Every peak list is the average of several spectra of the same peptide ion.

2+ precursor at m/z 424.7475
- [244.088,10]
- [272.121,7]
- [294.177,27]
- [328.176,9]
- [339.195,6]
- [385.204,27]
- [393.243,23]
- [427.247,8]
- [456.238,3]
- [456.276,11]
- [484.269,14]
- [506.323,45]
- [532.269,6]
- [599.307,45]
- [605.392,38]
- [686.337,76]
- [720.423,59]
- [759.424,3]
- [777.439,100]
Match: AGDVLVFK
Probability: 0.99
Modifications: none
Chemical formula: C40H65N9O11
Bonds covered: 6 of 7
Order taken from the database: F7-K8
Peak assignments:
b3	244.09
GDV internal	272.12
y2	294.18
DVL internal	328.18
GDVL internal	385.20
y3	393.24
DVLV internal	427.25
b5	456.24
y4	506.32
y5	605.39
y6	720.42
y7-H2O	759.42
y7	777.44

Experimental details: The sample material stems from Zea mays. Precursor fragmentation: CID.